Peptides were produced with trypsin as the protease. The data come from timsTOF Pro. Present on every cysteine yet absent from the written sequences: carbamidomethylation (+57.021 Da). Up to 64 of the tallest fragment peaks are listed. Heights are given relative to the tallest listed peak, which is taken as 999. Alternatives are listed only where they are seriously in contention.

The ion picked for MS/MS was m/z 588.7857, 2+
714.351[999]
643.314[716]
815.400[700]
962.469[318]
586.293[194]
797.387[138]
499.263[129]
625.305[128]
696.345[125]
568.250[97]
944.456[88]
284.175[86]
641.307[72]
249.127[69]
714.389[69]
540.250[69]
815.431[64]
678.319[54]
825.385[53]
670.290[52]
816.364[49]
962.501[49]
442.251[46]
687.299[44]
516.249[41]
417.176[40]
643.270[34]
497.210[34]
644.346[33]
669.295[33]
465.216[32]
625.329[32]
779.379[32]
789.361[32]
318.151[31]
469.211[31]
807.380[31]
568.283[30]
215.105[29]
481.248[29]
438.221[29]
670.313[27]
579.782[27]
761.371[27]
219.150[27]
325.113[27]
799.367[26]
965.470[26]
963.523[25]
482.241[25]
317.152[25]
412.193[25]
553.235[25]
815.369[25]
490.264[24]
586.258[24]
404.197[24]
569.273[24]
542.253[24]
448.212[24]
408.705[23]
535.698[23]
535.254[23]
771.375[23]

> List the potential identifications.
1. DVFTAGSGSAHK (very high)

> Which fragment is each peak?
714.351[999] y8
643.314[716] y7
815.400[700] y9
962.469[318] y10
586.293[194] y6
797.387[138] y9-H2O
499.263[129] y5
625.305[128] y7-H2O
696.345[125] y8-H2O
568.250[97] ?
944.456[88] y10-H2O
284.175[86] y2
641.307[72] ?
249.127[69] ?
714.389[69] ?
540.250[69] ?
815.431[64] ?
678.319[54] ?
825.385[53] ?
670.290[52] ?
816.364[49] ?
962.501[49] ?
442.251[46] ?
687.299[44] ?
516.249[41] b5-H2O
417.176[40] ?
643.270[34] ?
497.210[34] ?
644.346[33] ?
669.295[33] ?
465.216[32] ?
625.329[32] ?
779.379[32] ?
789.361[32] ?
318.151[31] ?
469.211[31] ?
807.380[31] ?
568.283[30] y6-H2O
215.105[29] b2
481.248[29] y5-H2O
438.221[29] ?
670.313[27] ?
579.782[27] precursor-H2O 2+
761.371[27] ?
219.150[27] ?
325.113[27] ?
799.367[26] ?
965.470[26] ?
963.523[25] ?
482.241[25] y5-NH3
317.152[25] ?
412.193[25] ?
553.235[25] ?
815.369[25] ?
490.264[24] ?
586.258[24] ?
404.197[24] ?
569.273[24] y6-NH3
542.253[24] ?
448.212[24] ?
408.705[23] ?
535.698[23] ?
535.254[23] ?
771.375[23] ?

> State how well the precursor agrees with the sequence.
Computed m/z 588.7858, giving -0.2 ppm error.

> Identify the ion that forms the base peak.
Ion: y8. m/z: 714.351. Corresponds to the last 8 residues (AGSGSAHK), charge 1+.

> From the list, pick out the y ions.
y2, y5, y6, y7, y8, y9 and y10.